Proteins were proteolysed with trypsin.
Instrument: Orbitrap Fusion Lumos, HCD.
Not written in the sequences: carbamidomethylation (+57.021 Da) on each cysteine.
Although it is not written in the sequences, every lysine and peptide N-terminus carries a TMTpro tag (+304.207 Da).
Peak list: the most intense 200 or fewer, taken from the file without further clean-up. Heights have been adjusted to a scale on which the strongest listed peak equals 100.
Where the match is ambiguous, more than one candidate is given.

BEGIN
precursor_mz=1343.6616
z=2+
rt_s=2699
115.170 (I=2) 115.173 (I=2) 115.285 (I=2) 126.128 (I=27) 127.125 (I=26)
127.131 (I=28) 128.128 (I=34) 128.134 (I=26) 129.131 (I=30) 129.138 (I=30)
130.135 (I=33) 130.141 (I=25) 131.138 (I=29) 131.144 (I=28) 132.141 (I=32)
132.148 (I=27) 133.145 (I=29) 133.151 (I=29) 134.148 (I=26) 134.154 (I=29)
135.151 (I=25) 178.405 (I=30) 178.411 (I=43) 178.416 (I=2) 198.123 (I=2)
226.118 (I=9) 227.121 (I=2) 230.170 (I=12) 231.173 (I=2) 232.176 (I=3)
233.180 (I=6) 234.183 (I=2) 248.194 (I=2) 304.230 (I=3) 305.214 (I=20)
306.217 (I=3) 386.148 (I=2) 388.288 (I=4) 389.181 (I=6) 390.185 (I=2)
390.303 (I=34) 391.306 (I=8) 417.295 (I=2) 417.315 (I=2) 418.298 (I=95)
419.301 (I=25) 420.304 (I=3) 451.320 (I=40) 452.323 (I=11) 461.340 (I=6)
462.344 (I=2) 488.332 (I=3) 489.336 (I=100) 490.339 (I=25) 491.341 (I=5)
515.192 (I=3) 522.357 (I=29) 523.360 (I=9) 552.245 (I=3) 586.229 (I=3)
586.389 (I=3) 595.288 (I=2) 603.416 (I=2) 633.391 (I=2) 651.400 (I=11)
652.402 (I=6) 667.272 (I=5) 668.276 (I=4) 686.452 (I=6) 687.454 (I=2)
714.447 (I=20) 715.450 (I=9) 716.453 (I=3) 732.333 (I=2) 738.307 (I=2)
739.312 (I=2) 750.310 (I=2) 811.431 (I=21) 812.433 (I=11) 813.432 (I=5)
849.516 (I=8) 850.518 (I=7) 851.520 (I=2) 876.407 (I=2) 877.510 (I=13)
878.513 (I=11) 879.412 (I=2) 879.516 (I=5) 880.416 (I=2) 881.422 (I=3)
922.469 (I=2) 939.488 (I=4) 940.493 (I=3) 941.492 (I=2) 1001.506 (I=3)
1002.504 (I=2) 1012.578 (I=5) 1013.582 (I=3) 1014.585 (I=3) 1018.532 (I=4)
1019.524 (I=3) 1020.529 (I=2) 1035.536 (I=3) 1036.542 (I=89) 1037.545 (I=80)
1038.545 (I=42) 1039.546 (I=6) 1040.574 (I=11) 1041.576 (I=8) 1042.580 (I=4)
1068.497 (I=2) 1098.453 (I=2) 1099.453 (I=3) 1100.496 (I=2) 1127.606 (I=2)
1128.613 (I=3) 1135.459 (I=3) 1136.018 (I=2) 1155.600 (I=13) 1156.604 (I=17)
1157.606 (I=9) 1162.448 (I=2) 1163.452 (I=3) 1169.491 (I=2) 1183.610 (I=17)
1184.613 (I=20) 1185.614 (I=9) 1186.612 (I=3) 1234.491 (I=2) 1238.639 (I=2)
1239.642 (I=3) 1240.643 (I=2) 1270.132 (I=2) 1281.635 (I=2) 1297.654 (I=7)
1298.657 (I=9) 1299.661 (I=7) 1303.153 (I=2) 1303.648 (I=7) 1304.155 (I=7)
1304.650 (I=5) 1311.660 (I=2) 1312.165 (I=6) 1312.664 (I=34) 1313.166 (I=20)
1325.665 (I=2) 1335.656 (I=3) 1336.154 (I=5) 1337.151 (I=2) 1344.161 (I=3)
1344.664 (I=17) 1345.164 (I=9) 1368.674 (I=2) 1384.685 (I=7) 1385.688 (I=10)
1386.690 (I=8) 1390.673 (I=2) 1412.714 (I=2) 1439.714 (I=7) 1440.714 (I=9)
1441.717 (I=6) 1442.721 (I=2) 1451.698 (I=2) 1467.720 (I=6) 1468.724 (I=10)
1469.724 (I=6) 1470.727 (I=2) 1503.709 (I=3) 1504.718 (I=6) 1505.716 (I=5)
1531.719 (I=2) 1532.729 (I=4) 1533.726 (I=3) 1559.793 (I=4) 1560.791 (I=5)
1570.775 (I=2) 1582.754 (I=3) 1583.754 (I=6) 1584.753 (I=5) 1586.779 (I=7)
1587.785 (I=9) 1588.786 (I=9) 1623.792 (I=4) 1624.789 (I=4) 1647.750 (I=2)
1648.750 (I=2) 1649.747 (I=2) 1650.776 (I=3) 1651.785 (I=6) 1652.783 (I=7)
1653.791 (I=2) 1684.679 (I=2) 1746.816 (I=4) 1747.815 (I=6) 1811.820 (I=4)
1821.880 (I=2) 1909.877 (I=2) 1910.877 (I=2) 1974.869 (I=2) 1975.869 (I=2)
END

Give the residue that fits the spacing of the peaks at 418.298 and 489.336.
For a gap of 71.038, the match is alanine (A), with residue mass 71.037.

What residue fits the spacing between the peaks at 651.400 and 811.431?
The spacing of 160.031 matches cysteine (C) with carbamidomethylation, whose residue mass is 160.031.

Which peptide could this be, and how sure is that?
1. IAPQYYDM(+15.99)SNFPQCEAK - confident, 99%

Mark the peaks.
489.336: b2
418.298: b1
1036.542: y6
1037.545: y6 iso1
1038.545: y6 iso2
451.320: y1
390.303: a1
128.128: reporter
130.135: reporter
132.141: reporter
129.138: reporter
129.131: reporter
522.357: y2
133.145: reporter
131.138: reporter
133.151: reporter
134.154: reporter
127.131: reporter
131.144: reporter
132.148: reporter
126.128: reporter
128.134: reporter
127.125: reporter
134.148: reporter
419.301: b1 iso1
135.151: reporter
490.339: b2 iso1
130.141: reporter
811.431: y4
305.214: cleaved tag
1184.613: y7 iso1
714.447: b4
1156.604: b7 iso1
1183.610: y7
1155.600: b7
877.510: b5
1040.574: b6
452.323: y1 iso1
651.400: y3
812.433: y4 iso1
878.513: b5 iso1
1385.688: y9 iso1
1468.724: y10-64 iso1
226.118: internal-PQ
1298.657: y8 iso1
1587.785: b11-64 iso1
1185.614: y7 iso2
1157.606: b7 iso2
1440.714: b10-64 iso1
523.360: y2 iso1
1588.786: b11-64 iso2
715.450: b4 iso1
1386.690: y9 iso2
391.306: a1 iso1
1041.576: b6 iso1
849.516: a5
850.518: a5 iso1
1384.685: y9
1299.661: y8 iso2
1652.783: b11 iso2
1297.654: y8
1439.714: b10-64
1586.779: b11-64
1312.165: prec-64^2 iso1
1469.724: y10-64 iso2
1441.717: b10-64 iso2
389.181: internal-PQY
461.340: a2
1039.546: y6 iso3
1467.720: y10-64
652.402: y3 iso1
1651.785: b11 iso1
686.452: a4
491.341: b2 iso2
1012.578: a6
813.432: y4 iso2
879.516: b5 iso2
667.272: internal-PQYYD
1042.580: b6 iso2
939.488: y5
1018.532: y6-18
668.276: internal-PQYYD iso1
1186.612: y7 iso3
1650.776: b11
1503.709: b10
586.389: b3
515.192: internal-PQCE
1013.582: a6 iso1
586.229: internal-PQCEA
716.453: b4 iso2
940.493: y5 iso1
552.245: internal-PQYY
306.217: cleaved tag iso1
1128.613: a7 iso1
1582.754: y11-64
420.304: b1 iso2
1014.585: a6 iso2
386.148: internal-PQC
922.469: y5-17
1311.660: prec-64^2
1325.665: b9-64
633.391: y3-18
687.454: a4 iso1
1238.639: b8-64
1653.791: b11 iso3
462.344: a2 iso1
1442.721: b10-64 iso3
227.121: internal-PQ iso1
1127.606: a7
1531.719: y10
198.123: internal-PQ-28
941.492: y5 iso2
390.185: internal-PQY iso1
851.520: a5 iso2
1470.727: y10-64 iso3

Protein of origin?
ATP-dependent RNA helicase DHX15 (DHX15, O43143), residues 761 to 777.

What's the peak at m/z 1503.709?
m/z 1503.709 is assigned as b10, that is, the first 10 residues (IAPQYYDMSN), charge 1+.

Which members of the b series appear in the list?
b1, b2, b3, b4, b5, b6, b7, b10 and b11.